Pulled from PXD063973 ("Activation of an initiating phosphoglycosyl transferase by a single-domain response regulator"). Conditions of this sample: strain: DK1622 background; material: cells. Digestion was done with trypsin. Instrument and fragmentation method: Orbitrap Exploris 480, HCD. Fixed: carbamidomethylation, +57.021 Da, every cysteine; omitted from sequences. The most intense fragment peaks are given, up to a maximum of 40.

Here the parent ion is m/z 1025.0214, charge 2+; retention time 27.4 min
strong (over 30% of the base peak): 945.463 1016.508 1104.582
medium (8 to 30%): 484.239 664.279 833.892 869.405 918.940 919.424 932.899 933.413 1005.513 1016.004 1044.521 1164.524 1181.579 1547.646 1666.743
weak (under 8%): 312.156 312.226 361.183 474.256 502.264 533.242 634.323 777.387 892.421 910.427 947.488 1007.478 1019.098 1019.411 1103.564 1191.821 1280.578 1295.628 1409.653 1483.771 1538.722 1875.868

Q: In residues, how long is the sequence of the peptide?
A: 19 residues long.

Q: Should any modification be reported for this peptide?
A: None.

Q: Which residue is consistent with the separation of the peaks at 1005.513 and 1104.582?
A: The difference is 99.069, which corresponds to valine (V), residue mass 99.068.

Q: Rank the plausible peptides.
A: VIVAGAENNHVPALMGWDR (high)

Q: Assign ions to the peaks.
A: 533.242 y4, 664.279 y5, 777.387 y6, 945.463 y8, 1044.521 y9, 1181.579 y10, 1295.628 y11, 1409.653 y12, 1538.722 y13, 1666.743 y15, 833.892 y15²⁺, 869.405 y16²⁺, 918.940 y17²⁺, 312.226 b3, 1005.513 b10, 1104.582 b11, 910.427 y17-NH3²⁺, 1016.004 precursor-H2O²⁺, 1016.508 precursor-NH3²⁺

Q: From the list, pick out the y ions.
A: y4, y5, y6, y8, y9, y10, y11, y12, y13, y15, y16 and y17.

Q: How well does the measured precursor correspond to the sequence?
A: Calc. m/z 1025.0204, error +1.0 ppm.